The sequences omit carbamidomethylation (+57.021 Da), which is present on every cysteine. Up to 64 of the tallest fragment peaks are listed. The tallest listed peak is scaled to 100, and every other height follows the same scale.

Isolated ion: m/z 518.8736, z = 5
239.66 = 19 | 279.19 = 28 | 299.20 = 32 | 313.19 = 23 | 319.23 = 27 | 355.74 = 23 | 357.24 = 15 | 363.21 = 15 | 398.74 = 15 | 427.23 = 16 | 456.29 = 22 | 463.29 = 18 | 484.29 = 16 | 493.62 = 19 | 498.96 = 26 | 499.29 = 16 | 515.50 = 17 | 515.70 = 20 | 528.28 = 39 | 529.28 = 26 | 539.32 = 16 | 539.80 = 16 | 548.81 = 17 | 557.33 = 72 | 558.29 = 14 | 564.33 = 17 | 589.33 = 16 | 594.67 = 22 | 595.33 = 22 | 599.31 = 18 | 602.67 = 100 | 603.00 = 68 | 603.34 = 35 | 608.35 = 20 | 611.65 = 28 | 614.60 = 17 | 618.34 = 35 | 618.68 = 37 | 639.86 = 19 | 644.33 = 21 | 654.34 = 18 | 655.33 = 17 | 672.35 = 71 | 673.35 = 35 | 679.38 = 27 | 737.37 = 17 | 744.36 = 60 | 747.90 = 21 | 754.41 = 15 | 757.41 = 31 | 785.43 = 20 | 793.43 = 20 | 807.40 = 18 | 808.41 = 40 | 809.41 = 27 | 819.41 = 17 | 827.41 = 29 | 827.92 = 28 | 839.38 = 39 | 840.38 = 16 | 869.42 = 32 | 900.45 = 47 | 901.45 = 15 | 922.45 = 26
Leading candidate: HKDFPIAKGERQSPVDIDTHTAK, 0.99
Mods: none | Explained intensity: 40% | Bond coverage: 11 of 22 | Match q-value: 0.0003 | Source protein: Carbonic anhydrase 2 (CA2, P00918) | Residues: 17-39 | Taxon: Homo sapiens
Fragment ions:
279.19	y5^2+
313.19	b5^2+
319.23	y3
363.21	b3-H2O
456.29	y4
528.28	b4
539.32	y5-H2O
548.81	y10^2+
557.33	y5
558.29	y5 isotope
602.67	b16^3+
608.35	b5-NH3
618.68	y17^3+
654.34	y6-H2O
672.35	y6
673.35	y6 isotope
747.90	b13^2+
785.43	y7
827.41	y15^2+
900.45	y8
901.45	y8 isotope

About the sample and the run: In terms of species, the sample is from Homo sapiens. Sample details: material: neural retina; clinical group: healthy (no visual impairment). Protease: chymotrypsin. Instrument for these spectra: timsTOF Pro 2. Fragments were measured at unit resolution, so match them within 0.5 m/z.